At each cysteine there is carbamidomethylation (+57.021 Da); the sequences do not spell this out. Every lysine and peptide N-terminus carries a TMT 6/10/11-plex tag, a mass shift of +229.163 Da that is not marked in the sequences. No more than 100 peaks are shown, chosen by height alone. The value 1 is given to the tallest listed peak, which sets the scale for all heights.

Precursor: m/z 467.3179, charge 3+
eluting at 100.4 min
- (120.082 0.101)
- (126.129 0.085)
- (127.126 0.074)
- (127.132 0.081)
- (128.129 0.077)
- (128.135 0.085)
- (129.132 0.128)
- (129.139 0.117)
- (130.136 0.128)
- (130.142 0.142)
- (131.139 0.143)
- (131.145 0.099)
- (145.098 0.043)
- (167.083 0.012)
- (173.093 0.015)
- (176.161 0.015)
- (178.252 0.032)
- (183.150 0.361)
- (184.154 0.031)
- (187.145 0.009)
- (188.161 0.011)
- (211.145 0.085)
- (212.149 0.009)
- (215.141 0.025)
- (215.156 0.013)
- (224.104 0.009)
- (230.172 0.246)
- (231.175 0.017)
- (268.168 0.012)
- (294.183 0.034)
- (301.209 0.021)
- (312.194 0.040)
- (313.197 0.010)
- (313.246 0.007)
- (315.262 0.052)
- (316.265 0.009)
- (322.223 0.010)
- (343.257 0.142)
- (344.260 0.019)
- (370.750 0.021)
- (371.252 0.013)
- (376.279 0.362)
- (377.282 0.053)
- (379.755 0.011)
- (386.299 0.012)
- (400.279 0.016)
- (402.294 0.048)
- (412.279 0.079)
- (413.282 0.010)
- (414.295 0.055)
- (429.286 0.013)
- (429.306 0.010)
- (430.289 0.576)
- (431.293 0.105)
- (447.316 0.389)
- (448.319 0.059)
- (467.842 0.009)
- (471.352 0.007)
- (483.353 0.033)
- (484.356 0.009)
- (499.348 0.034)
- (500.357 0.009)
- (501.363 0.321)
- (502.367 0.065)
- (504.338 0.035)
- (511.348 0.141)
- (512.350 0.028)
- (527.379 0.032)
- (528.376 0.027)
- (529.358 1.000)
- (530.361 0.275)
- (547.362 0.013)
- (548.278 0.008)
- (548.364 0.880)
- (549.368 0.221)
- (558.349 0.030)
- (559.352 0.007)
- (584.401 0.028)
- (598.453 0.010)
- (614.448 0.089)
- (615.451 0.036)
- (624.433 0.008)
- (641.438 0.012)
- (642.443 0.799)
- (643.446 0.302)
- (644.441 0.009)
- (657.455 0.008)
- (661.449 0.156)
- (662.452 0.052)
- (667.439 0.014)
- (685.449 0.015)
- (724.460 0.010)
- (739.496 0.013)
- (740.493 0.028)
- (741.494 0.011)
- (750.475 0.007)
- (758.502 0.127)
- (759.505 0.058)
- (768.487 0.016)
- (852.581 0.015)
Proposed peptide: LSVIPITAK
Confidence in the match: 99%
PTMs: only the fixed ones
Calculated mass: 1398.9216 Da
Error: +7.3 ppm
Explained intensity: 92%
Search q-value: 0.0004
Species: Desulfitobacterium hafniense
Peak identities: y1 = 376.279, y2 = 447.316, y3 = 548.364, y4 = 661.449, y5 = 758.502, y5++ = 379.755, b1 = 343.257, b2 = 430.289, b3 = 529.358, b4 = 642.443, b5 = 739.496, b6 = 852.581, y2-H2O = 429.306, y4-H2O++ = 322.223, y5-H2O = 740.493, y5-H2O++ = 370.750, b2-H2O = 412.279, b3-H2O = 511.348, b4-H2O = 624.433, a1 = 315.262, a2 = 402.294, a3 = 501.363, a4 = 614.448, internal-TA-CO = 145.098, internal-TA = 173.093, internal-IP-CO = 183.150, internal-IT-CO = 187.145, internal-IP = 211.145, internal-IT = 215.141, internal-PIT-H2O = 294.183, internal-PIT = 312.194, whole tag = 230.172, reporter = 126.129, reporter = 127.126, reporter = 127.132, reporter = 128.129, reporter = 128.135, reporter = 129.132, reporter = 129.139, reporter = 130.136, reporter = 130.142, reporter = 131.139, reporter = 131.145, internal-IP-CO iso1 = 184.154, internal-IP iso1 = 212.149, whole tag iso1 = 231.175, internal-PIT iso1 = 313.197, a1 iso1 = 316.265, b1 iso1 = 344.260, y5-H2O++ iso1 = 371.252, y1 iso1 = 377.282, b2-H2O iso1 = 413.282, b2 iso1 = 431.293, y2 iso1 = 448.319, a3 iso1 = 502.367, b3-H2O iso1 = 512.350, b3 iso1 = 530.361, y3 iso1 = 549.368, a4 iso1 = 615.451, b4 iso1 = 643.446, y4 iso1 = 662.452, y5-H2O iso1 = 741.494, y5 iso1 = 759.505

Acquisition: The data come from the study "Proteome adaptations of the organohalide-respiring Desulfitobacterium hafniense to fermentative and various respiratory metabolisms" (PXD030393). Sample origin: Desulfitobacterium hafniense DCB-2. For digestion, trypsin was used. Spectra from Orbitrap Fusion Lumos, fragmentation method HCD.